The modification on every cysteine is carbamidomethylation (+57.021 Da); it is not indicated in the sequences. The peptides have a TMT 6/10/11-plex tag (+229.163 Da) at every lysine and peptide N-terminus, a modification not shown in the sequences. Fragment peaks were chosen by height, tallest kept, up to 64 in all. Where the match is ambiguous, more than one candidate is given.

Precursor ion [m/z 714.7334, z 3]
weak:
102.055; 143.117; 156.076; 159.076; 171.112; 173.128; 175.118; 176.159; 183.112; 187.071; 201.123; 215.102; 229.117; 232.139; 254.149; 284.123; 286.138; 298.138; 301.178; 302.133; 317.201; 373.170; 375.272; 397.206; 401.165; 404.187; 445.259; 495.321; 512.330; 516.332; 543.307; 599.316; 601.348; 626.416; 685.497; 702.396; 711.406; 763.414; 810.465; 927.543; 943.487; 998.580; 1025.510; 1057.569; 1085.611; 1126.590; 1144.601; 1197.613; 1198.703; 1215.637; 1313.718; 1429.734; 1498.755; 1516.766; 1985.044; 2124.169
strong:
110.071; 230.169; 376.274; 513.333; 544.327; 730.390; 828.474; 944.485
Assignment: SQVGEVDLSAVDSLHK
Confidence in the match: 99%
Explained intensity: 89%
Bond coverage: 15 of 15
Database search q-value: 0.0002
Protein: Acyl-coenzyme A oxidase (NEMVEDRAFT_v1g86003, A7RLE0)
Precursor neutral mass: 2141.178 Da
Residues the ladder does not order: none
Identified fragments: 513.333 y2 | 944.485 b7 | 730.390 b5 | 376.274 y1 | 828.474 y5 | 230.169 tag ion | 110.071 imm. H | 544.327 b3 | 927.543 y6 | 1126.590 b9-H2O | 626.416 y3 | 215.102 internal VD | 1144.601 b9 | 1057.569 b8 | 445.259 b2 | 998.580 y7 | 601.348 b4 | 187.071 internal GE | 1215.637 b10 | 1085.611 y8 | 201.123 internal LS | 102.055 imm. E | 401.165 internal GEVD | 702.396 a5 | 159.076 internal SA | 286.138 internal VGE | 183.112 internal LS-H2O | 1429.734 b12 | 810.465 y5-H2O | 317.201 b1 | 373.170 internal SAVD | 543.307 y8++ | 229.117 internal EV | 516.332 a3 | 173.128 internal LS-CO | 1198.703 y9 | 495.321 y2-H2O | 302.133 internal VDS | 1313.718 y10 | 1516.766 b13 | 143.117 internal AV-CO | 1498.755 b13-H2O | 171.112 internal AV | 284.123 internal VDS-H2O

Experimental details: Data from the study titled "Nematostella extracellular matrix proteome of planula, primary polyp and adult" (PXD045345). Organism of origin: Nematostella vectensis. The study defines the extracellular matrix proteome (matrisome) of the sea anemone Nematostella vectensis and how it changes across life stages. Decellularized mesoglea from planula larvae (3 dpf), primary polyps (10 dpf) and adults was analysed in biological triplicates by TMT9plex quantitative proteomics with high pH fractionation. Conditions of this sample: material: decellularized mesoglea (extracellular matrix). The enzyme used for digestion was trypsin. Mass spectrometer used: Q Exactive.